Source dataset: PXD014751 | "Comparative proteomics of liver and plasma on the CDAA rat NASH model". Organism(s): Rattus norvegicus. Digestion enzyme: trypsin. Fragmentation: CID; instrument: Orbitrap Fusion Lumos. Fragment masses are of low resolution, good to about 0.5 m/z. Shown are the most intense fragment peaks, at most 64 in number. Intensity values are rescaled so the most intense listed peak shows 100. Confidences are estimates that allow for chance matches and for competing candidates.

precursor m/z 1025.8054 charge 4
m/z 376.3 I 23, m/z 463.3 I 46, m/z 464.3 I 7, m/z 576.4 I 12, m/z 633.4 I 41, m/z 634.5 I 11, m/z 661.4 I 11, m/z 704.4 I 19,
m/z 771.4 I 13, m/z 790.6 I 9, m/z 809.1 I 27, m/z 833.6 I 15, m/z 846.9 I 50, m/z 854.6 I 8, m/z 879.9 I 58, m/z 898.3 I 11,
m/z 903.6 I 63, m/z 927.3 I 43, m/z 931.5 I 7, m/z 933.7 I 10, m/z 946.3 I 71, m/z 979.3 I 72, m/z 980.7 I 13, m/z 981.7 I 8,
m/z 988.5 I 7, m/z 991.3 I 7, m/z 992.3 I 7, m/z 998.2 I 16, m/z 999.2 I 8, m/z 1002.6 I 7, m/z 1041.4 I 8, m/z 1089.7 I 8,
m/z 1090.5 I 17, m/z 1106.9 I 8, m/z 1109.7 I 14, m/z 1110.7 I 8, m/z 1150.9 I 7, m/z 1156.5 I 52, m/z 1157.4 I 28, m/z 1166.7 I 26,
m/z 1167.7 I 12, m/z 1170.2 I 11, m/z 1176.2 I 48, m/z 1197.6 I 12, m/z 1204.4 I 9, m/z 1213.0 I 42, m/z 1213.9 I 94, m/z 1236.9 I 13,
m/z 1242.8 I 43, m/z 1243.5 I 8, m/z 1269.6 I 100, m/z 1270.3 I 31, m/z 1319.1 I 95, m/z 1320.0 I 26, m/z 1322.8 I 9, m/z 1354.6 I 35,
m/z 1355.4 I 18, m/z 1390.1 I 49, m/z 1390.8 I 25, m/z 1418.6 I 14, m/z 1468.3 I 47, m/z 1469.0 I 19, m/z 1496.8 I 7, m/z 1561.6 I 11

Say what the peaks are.
b19^2 = 1269.6, b20^2 = 1319.1, b17^2 = 1156.5, b22^2 = 1390.1, b24^2 = 1468.3, y2 = 463.3, b18^2 = 1213.0, y4 = 633.4, b21^2 = 1354.6, y9 = 1166.7, y26^2 = 1390.8, y1 = 376.3, y5 = 704.4, y6 = 833.6, y8 = 1109.7, b23^2 = 1418.6, y7 or y18^2 = 980.7, y9 13C = 1167.7, y3 = 576.4, y4 13C = 634.5, b12^2 = 898.3, b13^2 = 933.7, y11 = 1322.8, b10^2 = 790.6, y8 13C = 1110.7, b16^2 = 1106.9, b25^2 = 1496.8, b14^2 = 991.3

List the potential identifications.
(+229.16)-DFIK(+229.16)NMITGTSQADC(+57.02)AVLIVAAGVGEFEAGISK(+229.16), 99%

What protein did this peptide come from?
Elongation factor 1-alpha 1 (Eef1a1, P62630), residues 97 to 129 (shared; other genes: 4).

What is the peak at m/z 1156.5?
What appears at m/z 1156.5 is b17^2, namely the first 17 residues (DFIKNMITGTSQADCAV), charge 2+.

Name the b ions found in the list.
b10, b12, b13, b14, b16, b17, b18, b19, b20, b21, b22, b23, b24 and b25.

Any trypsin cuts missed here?
1, located after K4.